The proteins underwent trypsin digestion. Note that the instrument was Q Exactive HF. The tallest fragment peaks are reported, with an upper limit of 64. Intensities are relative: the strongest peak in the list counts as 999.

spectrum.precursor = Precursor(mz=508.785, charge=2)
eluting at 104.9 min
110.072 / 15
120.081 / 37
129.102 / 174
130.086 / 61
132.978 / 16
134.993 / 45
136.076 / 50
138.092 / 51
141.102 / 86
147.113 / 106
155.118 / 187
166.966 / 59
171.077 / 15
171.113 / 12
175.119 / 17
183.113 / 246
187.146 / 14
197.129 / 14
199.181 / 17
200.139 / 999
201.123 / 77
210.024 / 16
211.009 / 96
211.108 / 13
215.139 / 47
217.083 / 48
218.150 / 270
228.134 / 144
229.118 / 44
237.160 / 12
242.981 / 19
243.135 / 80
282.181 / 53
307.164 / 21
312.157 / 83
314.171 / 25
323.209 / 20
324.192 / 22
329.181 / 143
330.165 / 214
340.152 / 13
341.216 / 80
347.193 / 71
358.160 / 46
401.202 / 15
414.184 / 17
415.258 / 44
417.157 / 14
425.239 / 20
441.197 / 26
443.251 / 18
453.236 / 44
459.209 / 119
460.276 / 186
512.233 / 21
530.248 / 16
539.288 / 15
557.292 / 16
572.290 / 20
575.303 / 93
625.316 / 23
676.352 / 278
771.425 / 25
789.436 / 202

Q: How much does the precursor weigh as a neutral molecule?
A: That works out to 1015.555 Da: (m/z − 1.00728) × 2.

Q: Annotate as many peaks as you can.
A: 200.139 = a2; 676.352 = y6; 218.150 = y2; 330.165 = y3-NH3; 789.436 = y7; 460.276 = y4; 129.102 = y1-H2O; 228.134 = b2; 329.181 = y3-H2O; 459.209 = TDLE internal; 147.113 = y1; 575.303 = y5; 243.135 = LE internal; 341.216 = b3; 201.123 = y2-NH3; 347.193 = y3; 130.086 = y1-NH3; 217.083 = TD internal; 215.139 = LT internal; 358.160 = DLE internal; 229.118 = DL internal; 771.425 = y7-H2O; 314.171 = LEA internal; 324.192 = b3-NH3; 323.209 = b3-H2O; 425.239 = b4-NH3; 443.251 = y4-NH3; 557.292 = b5; 539.288 = b5-H2O; 197.129 = LT-H2O internal; 187.146 = LT-CO internal; 340.152 = DLE-H2O internal; 211.108 = b2-NH3

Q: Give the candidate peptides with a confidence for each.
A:
1. NLLTDLEAK	very strong

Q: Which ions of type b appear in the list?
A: b2, b3 and b5.

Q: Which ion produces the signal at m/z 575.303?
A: m/z 575.303: y5, the last 5 residues (DLEAK), charge 1+.